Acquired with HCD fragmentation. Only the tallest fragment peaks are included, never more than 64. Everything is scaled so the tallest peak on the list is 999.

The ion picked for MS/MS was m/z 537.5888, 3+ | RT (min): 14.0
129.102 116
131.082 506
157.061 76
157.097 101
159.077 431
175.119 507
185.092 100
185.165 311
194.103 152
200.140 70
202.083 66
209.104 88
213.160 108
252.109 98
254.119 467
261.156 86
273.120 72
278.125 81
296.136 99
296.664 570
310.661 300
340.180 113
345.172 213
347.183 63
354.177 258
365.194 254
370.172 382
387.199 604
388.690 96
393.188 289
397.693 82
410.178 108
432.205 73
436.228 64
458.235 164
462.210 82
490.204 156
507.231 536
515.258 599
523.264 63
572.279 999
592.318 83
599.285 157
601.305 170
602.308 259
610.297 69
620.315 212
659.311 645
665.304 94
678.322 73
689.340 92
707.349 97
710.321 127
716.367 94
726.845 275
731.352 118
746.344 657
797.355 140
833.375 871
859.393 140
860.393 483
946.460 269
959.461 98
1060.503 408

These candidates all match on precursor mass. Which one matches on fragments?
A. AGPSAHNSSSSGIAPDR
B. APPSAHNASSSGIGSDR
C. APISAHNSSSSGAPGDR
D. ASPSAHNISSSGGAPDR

D. A count of matched b and y ions gives 4 for A, 3 for B, 7 for C and 16 for D.

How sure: secure, 99%
Peaks accounted for: a2 (131.082) | int. SP-CO (157.097) | b2 (159.077) | y1 (175.119) | int. SP (185.092) | y3++ (194.103) | int. SGG (202.083) | int. AH (209.104) | int. HN (252.109) | y2-NH3 (273.120) | int. SAH-H2O (278.125) | int. SAH (296.136) | int. HNI (365.194) | y3-NH3 (370.172) | y3 (387.199) | int. PSAH (393.188) | int. SAHN (410.178) | int. AHNI (436.228) | y4 (458.235) | int. PSAHN (507.231) | y5 (515.258) | y6 (572.279) | y12++ (599.285) | int. PSAHNI (620.315) | y7 (659.311) | b7 (665.304) | y14++ (678.322) | y15++ (726.845) | y8 (746.344) | y9 (833.375) | y10 (946.460) | y11 (1060.503)